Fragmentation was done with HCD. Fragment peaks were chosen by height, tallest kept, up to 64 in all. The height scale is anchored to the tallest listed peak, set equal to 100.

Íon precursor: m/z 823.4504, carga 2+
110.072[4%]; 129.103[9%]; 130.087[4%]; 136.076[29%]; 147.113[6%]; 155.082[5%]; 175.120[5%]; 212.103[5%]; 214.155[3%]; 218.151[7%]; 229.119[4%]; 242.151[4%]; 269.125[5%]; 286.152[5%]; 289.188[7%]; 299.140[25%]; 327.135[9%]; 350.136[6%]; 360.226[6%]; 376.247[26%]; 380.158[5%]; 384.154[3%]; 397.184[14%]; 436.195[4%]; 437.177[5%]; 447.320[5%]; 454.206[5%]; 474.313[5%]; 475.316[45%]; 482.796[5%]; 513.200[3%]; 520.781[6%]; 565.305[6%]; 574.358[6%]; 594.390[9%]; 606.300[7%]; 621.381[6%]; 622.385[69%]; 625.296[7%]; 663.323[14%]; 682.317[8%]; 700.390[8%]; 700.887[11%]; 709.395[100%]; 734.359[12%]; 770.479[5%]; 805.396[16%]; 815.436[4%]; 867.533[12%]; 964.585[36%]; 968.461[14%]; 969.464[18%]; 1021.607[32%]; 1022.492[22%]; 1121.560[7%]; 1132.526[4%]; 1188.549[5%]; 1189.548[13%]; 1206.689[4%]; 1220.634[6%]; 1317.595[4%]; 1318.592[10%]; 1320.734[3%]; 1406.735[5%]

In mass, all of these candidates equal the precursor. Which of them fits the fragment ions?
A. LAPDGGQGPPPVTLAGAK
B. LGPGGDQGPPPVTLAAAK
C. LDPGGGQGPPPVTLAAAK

The answer is LDPGGGQGPPPVTLAAAK, option C.

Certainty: 0.99
Marked peaks:
- 129.103: y1-H2O
- 130.087: y1-NH3
- 147.113: y1
- 212.103: internal PGG
- 218.151: y2
- 229.119: b2
- 269.125: internal PGGG
- 289.188: y3
- 360.226: y4
- 397.184: internal PGGGQ
- 454.206: internal PGGGQG
- 482.796: y10^2
- 574.358: y6
- 625.296: b7
- 682.317: b8
- 700.390: y16-H2O^2
- 700.887: y16-NH3^2
- 709.395: y16^2
- 770.479: y8
- 867.533: y9
- 964.585: y10
- 1021.607: y11
- 1206.689: y13
- 1320.734: y15